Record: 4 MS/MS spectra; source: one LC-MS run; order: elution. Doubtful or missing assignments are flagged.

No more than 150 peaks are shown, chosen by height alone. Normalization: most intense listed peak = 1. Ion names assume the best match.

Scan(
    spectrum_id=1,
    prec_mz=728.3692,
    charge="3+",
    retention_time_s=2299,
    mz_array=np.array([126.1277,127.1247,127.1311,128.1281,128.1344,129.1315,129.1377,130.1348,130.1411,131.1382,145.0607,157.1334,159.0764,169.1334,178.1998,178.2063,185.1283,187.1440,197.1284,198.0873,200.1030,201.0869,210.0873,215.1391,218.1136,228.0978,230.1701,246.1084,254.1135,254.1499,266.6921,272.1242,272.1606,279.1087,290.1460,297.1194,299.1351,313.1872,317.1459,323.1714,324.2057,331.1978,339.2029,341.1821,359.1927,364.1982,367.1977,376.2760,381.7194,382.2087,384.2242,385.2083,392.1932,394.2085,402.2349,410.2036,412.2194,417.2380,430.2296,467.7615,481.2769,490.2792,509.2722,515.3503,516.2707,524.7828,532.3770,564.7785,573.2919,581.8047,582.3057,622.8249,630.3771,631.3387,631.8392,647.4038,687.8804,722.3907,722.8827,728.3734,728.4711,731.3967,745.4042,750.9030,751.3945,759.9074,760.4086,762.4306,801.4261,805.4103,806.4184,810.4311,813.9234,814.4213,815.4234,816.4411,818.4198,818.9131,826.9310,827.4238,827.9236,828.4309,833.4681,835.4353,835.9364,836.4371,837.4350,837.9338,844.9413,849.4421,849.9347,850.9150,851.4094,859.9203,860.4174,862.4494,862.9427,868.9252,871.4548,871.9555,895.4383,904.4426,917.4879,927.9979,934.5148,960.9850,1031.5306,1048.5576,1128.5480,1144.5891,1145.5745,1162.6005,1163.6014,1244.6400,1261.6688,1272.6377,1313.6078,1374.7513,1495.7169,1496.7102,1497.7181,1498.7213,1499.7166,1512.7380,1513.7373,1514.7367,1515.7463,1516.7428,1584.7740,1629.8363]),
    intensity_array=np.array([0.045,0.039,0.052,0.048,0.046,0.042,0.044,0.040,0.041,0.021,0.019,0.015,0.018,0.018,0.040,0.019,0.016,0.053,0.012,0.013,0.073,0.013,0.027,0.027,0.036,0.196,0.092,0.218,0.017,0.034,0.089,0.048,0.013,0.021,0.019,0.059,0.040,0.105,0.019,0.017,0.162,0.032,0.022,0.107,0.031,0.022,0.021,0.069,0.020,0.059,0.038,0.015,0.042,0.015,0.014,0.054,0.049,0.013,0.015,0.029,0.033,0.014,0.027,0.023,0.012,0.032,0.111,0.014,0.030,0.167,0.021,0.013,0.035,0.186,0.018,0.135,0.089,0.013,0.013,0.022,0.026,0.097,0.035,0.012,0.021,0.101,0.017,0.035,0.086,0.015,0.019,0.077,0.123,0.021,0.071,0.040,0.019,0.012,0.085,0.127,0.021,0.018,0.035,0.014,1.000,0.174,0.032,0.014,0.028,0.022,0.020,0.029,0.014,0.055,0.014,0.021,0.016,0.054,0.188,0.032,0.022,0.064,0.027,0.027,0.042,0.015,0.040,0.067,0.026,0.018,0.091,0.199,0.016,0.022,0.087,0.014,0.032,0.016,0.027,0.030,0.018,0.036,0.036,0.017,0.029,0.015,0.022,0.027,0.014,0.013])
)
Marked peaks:
ion	m/z
y1 +K(tmt)	376.2760
y2 +R	532.3770
y2^2+	266.6921
y3 +D	647.4038
y3^2+	324.2057
y4 +D	762.4306
y4^2+	381.7194
y12^2+	868.9252
y2-17	515.3503
y3-17	630.3771
y4-17	745.4042
y12-18^2+	859.9203
tag ion	230.1701
reporter	126.1277
reporter	127.1247
reporter	127.1311
reporter	128.1281
reporter	128.1344
reporter	129.1315
reporter	129.1377
reporter	130.1348
reporter	130.1411
reporter	131.1382
y12-18^2+ isotope	860.4174
Proposed peptide: (tmt)-AGSDSFRPGEWDDRK(tmt) as its M+2 isotope
Confidence: 35%
Runners-up: nothing close
Measured neutral mass: 2182.086 Da (M+2 peak)

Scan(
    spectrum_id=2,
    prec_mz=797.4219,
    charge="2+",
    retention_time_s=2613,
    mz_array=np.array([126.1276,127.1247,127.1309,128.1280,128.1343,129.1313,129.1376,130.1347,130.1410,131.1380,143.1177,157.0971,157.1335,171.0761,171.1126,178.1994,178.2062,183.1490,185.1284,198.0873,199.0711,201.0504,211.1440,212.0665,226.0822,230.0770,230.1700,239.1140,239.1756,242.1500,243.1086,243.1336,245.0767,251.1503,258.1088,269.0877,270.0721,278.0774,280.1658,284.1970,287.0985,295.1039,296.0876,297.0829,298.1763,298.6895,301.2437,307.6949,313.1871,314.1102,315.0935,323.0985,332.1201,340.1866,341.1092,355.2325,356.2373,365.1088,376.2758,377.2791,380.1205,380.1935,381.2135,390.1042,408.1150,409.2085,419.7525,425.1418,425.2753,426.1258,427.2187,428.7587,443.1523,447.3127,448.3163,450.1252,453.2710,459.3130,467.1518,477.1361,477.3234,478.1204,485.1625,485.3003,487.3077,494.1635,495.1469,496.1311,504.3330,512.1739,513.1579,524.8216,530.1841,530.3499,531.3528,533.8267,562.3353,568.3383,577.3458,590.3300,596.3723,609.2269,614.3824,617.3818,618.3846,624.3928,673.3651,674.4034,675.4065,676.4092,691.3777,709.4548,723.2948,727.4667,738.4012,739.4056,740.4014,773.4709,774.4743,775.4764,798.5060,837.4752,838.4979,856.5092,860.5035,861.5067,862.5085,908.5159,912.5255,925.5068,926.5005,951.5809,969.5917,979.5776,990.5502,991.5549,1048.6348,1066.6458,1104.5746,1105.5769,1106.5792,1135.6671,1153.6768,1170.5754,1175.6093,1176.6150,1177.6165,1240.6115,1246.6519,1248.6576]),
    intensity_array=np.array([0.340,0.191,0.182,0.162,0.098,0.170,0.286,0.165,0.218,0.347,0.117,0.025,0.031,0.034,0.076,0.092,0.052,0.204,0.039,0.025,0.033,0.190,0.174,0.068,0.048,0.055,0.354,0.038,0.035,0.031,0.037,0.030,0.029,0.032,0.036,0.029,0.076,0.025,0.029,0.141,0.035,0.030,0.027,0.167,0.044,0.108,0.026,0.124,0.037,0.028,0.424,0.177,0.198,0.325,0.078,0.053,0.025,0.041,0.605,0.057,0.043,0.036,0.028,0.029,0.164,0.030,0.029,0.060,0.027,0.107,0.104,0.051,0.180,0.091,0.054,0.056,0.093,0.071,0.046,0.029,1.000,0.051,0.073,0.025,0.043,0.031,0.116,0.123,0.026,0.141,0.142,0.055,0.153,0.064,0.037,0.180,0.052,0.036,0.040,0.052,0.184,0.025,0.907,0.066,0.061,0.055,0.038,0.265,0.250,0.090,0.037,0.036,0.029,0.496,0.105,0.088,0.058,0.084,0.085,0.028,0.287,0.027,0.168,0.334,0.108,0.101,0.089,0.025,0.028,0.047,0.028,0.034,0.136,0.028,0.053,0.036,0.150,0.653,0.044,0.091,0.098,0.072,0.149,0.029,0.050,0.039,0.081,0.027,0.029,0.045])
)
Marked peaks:
ion	m/z
y1 +K(tmt)	376.2758
y2 +A	447.3127
y5 +GSM(ox)	738.4012
y6 +V	837.4752
b2 +GI	171.1126
b3 +L	284.1970
b4 +A	355.2325
y3-64	530.3499
y4-64	617.3818
y5-64	674.4034
y6-64	773.4709
y7-64	860.5035
y9-64	1104.5746
y10-64	1175.6093
y11-64	1246.6519
a2	143.1177
tag ion	230.1700
reporter	126.1276
reporter	127.1247
reporter	127.1309
reporter	128.1280
reporter	128.1343
reporter	129.1313
reporter	129.1376
reporter	130.1347
reporter	130.1410
reporter	131.1380
b4 isotope	356.2373
y1 isotope	377.2791
y2 isotope	448.3163
y3-64 isotope	531.3528
y5 isotope	739.4056
y7-64 isotope	861.5067
y7-64 2nd isotope	862.5085
y10-64 isotope	1176.6150
Proposed peptide: GILAADESVGSM(ox)AK(tmt)
Confidence: 30%
Runners-up: nothing close
Measured neutral mass: 1592.829 Da

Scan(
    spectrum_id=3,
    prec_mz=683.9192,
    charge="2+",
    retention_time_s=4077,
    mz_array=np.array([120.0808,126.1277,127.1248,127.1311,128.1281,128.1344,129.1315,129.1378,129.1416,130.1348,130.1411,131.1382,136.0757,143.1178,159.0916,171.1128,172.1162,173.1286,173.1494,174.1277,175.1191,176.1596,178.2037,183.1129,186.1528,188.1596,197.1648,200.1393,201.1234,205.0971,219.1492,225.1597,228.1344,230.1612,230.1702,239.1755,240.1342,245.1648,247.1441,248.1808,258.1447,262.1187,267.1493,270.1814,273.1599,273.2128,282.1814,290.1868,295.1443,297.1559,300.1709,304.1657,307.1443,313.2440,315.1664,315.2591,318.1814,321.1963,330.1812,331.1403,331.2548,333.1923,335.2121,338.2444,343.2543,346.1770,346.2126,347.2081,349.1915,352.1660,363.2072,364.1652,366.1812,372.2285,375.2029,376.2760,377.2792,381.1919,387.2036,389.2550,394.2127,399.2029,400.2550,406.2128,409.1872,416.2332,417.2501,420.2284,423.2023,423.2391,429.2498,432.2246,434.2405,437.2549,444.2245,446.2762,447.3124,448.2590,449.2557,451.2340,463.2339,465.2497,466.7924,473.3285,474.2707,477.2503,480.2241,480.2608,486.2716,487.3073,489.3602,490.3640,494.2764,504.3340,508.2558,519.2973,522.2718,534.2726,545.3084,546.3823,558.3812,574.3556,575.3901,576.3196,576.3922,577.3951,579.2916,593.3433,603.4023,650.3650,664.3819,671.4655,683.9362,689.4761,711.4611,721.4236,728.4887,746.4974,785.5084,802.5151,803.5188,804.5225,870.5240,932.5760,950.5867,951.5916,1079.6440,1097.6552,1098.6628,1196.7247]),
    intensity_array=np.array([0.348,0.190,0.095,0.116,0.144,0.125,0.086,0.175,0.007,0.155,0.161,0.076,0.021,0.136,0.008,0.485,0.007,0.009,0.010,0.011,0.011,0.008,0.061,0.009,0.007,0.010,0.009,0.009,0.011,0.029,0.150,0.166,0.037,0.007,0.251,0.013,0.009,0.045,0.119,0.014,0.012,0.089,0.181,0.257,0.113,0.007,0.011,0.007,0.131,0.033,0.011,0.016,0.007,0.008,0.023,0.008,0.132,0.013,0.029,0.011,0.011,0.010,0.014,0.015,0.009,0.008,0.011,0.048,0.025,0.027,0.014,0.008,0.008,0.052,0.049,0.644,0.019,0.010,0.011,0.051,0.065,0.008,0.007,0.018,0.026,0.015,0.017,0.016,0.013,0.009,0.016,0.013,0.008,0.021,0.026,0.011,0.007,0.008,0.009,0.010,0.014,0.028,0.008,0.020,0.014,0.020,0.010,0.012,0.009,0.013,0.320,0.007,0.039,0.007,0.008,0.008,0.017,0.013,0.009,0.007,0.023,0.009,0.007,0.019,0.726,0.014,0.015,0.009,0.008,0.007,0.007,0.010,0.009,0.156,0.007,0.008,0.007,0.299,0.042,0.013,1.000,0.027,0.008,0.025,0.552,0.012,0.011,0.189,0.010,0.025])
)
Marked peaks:
ion	m/z
y1 +K(tmt)	376.2760
y2 +I	489.3602
y3 +S	576.3922
y4 +L	689.4761
y5 +G	746.4974
y6 +G	803.5188
y7 +F	950.5867
y8 +F	1097.6552
y9 +V	1196.7247
b2 +VA	171.1128
b3 +V	270.1814
b4 +F	417.2501
y3-18	558.3812
y4-18	671.4655
y5-18	728.4887
y6-18	785.5084
y7-18	932.5760
y7-18^2+	466.7924
y8-18	1079.6440
a2	143.1178
a4	389.2550
internal-LS-28	173.1286
internal-LS-18	183.1129
internal-LS	201.1234
internal-FG	205.0971
internal-VF-28	219.1492
internal-GGL	228.1344
internal-GLS-18	240.1342
internal-VF	247.1441
internal-GLS	258.1447
internal-FGG	262.1187
internal-FF-28	267.1493
internal-FF	295.1443
internal-GGLS	315.1664
internal-AVF	318.1814
internal-FFG	352.1660
internal-FGGL	375.2029
internal-VFF	394.2127
internal-FFGG	409.1872
internal-VFFG	451.2340
internal-AVFF	465.2497
Imm-F	120.0808
tag ion	230.1702
reporter	126.1277
reporter	127.1248
reporter	127.1311
reporter	128.1281
reporter	128.1344
reporter	129.1315
reporter	129.1378
reporter	129.1416
reporter	130.1348
reporter	130.1411
reporter	131.1382
b2 isotope	172.1162
y1 isotope	377.2792
y2 isotope	490.3640
y3 isotope	577.3951
y6 isotope	804.5225
y7 isotope	951.5916
y8 isotope	1098.6628
Proposed peptide: VAVFFGGLSIK(tmt)
Confidence: 99%
Runners-up: nothing close
PTMs: a TMT 6/10/11-plex tag on K11
Taxon: Mus musculus
Measured neutral mass: 1365.824 Da

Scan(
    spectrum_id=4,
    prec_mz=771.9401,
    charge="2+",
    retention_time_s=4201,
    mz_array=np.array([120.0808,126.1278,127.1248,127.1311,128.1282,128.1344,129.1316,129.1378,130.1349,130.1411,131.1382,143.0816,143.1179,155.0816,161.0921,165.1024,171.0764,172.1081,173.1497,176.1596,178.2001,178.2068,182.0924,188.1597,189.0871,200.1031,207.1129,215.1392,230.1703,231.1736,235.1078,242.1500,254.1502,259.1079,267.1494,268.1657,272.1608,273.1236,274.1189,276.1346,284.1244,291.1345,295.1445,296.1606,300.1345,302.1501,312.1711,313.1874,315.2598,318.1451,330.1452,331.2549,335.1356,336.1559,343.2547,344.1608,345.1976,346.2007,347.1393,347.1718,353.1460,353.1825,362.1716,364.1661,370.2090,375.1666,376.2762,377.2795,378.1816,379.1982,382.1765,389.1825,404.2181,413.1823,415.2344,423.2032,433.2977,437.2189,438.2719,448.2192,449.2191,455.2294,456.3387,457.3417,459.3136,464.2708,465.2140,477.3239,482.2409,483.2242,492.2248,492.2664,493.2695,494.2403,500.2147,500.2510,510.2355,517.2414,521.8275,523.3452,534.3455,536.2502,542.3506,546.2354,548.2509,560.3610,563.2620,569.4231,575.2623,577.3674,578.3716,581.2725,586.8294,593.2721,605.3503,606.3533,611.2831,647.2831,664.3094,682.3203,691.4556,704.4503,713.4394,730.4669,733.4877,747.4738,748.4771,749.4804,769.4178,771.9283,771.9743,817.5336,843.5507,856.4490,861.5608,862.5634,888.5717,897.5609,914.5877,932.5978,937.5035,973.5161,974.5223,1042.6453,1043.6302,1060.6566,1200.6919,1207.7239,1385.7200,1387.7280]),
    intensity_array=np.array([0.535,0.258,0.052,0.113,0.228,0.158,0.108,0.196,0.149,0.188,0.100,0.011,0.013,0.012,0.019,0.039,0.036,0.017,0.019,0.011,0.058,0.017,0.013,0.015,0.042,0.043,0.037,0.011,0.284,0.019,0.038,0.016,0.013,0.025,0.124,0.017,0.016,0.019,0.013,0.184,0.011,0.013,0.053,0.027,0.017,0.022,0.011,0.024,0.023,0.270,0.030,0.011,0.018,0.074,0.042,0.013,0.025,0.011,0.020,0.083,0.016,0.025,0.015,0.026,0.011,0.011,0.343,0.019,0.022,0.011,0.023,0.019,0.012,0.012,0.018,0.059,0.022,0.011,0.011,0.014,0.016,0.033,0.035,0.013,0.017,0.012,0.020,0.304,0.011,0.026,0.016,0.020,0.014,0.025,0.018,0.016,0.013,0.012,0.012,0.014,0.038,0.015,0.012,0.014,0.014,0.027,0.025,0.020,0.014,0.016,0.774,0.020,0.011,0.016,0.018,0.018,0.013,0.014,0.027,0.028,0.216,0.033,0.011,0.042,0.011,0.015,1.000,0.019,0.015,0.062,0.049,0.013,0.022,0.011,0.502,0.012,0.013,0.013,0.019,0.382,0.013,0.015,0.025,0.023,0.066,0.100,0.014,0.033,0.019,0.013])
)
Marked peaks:
ion	m/z
y1 +K(tmt)	376.2762
y2 +T	477.3239
y3 +T	578.3716
y4 +I	691.4556
y5 +G	748.4771
y6 +L	861.5608
y7 +A	932.5978
y8 +Q	1060.6566
y9 +F	1207.7239
b2 +TS	189.0871
b3 +F	336.1559
b4 +F	483.2242
b5 +Q	611.2831
b6 +A	682.3203
y2-18	459.3136
y3-18	560.3610
y5-18	730.4669
y6-18	843.5507
y7-18	914.5877
y8-18	1042.6453
y8-17	1043.6302
y8-18^2+	521.8275
b2-18	171.0764
b3-18	318.1451
b4-18	465.2140
b5-18	593.2721
b6-18	664.3094
a2	161.0921
a4	455.2294
internal-QA-28	172.1081
internal-QA	200.1031
internal-SF-28	207.1129
internal-IT	215.1392
internal-SF	235.1078
internal-ALG	242.1500
internal-GIT-18	254.1502
internal-FF-28	267.1494
internal-GIT	272.1608
internal-FQ	276.1346
internal-FF	295.1445
internal-QAL	313.1874
internal-FQA	347.1718
internal-SFF-18	364.1661
internal-QALG	370.2090
internal-SFF	382.1765
internal-FFQ	423.2032
internal-FFQA	494.2403
internal-SFFQ	510.2355
Imm-F	120.0808
tag ion	230.1703
reporter	126.1278
reporter	127.1248
reporter	127.1311
reporter	128.1282
reporter	128.1344
reporter	129.1316
reporter	129.1378
reporter	130.1349
reporter	130.1411
reporter	131.1382
tag ion isotope	231.1736
y1 isotope	377.2795
y5 isotope	749.4804
y6 isotope	862.5634
Proposed peptide: TSFFQALGITTK(tmt)
Confidence: 99%
Runners-up: nothing close
PTMs: a TMT 6/10/11-plex tag on K12
Taxon: Mus musculus
Measured neutral mass: 1541.866 Da

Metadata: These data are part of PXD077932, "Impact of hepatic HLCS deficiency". Sample origin: Mus musculus. Proteins were subjected to digestion with trypsin. Setup: Orbitrap Fusion Lumos, HCD.